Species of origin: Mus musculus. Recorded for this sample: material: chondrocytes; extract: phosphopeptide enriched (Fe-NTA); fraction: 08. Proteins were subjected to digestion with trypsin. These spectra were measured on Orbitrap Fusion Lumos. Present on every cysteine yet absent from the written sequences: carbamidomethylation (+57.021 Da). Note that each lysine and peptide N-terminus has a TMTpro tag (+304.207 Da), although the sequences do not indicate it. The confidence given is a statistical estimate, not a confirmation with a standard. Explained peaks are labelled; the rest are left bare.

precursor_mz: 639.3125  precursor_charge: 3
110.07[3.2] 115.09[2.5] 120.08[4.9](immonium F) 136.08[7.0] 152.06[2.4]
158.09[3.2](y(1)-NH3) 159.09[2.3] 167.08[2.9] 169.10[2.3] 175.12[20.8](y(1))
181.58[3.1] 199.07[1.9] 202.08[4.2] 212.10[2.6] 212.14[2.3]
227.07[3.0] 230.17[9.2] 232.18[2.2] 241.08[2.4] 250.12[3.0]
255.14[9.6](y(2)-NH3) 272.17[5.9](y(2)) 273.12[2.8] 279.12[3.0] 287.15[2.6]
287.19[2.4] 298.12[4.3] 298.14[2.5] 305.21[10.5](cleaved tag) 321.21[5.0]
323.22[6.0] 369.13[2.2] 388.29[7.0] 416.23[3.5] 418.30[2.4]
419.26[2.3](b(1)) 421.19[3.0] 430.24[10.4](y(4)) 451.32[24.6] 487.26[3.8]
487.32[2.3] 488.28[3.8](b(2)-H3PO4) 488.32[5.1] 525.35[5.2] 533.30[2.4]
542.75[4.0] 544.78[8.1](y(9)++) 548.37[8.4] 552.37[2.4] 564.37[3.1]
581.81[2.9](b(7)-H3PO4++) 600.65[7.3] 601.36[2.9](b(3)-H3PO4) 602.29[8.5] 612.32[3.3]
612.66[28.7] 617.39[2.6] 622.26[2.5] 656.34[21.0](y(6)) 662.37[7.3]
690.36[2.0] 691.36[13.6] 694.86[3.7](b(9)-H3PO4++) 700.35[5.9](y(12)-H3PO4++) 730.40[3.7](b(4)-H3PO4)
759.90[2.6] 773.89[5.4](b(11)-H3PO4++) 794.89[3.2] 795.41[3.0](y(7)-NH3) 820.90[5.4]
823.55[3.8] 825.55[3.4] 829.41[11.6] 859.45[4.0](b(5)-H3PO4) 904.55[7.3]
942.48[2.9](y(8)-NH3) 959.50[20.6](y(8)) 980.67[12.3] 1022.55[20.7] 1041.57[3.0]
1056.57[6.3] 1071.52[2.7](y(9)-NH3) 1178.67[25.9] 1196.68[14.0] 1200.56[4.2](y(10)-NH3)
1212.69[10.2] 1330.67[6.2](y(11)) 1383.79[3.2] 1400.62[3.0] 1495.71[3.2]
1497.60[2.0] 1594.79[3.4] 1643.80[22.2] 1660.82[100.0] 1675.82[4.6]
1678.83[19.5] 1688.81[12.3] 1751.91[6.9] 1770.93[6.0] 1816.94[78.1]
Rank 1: NS(ph)LEEFRPEASPR, probability 0.99
Modifications: phosphorylation on S2
Chemical formula: C73[13C]7H128N21[15N]2O29P
Monoisotopic mass: 1914.9161 Da
Error: -0.2 ppm
Cleavages seen: 8 of 12
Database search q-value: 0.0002
Protein: Transmembrane and coiled-coil domain protein 3 (Tmcc3, Q8R310)
Species: Mus musculus